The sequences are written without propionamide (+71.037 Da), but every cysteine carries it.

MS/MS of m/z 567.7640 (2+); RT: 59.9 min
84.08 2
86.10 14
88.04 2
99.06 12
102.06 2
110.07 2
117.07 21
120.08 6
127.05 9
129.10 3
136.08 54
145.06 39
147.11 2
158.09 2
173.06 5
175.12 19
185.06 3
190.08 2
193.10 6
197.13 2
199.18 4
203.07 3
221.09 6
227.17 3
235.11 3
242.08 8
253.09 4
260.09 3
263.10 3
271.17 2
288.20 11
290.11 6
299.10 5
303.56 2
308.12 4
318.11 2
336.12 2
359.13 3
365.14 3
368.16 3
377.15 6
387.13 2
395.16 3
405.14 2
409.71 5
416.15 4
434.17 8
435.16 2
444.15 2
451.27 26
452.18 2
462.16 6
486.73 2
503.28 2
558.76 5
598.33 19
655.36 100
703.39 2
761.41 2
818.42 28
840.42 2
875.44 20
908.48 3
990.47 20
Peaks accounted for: 175.12 is y1 +R, 288.20 is y2 +L, 451.27 is y3 +Y, 598.33 is y4 +F, 655.36 is y5 +G, 818.42 is y6 +Y, 409.71 is y6++, 875.44 is y7 +G, 990.47 is y8 +N[Deamidated], 145.06 is b2 +GS, 260.09 is b3 +N[Deamidated], 158.09 is y1-NH3, 271.17 is y2-NH3, 127.05 is b2-H2O, 242.08 is b3-H2O, 299.10 is b4-H2O, 462.16 is b5-H2O, 117.07 is a2, 558.76 is parent-H2O++, 173.06 is int. N[Deamidated]G, 185.06 is int. SN[Deamidated]-H2O, 193.10 is int. GY-CO, 203.07 is int. SN[Deamidated], 221.09 is int. GY, 336.12 is int. N[Deamidated]GY, 368.16 is int. YGF, 86.10 is imm. L/I, 120.08 is imm. F, 136.08 is imm. Y
Possible identities:
1) GSN[Deamidated]GYGFYLR - very strong
Modified residues: deamidation on N3; Error: -0.6 ppm; Intensity explained: 81%; Protein: Na(+)/H(+) exchange regulatory cofactor NHE-RF3 (PDZK1, Q3T0X8); Position in protein: 248-257; Taxon: Bos taurus

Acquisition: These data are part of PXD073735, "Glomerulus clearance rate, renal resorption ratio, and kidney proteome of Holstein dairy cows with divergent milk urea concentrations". Origin (species): Bos taurus. Proteins were proteolysed with trypsin. Instrument used: Q Exactive HF.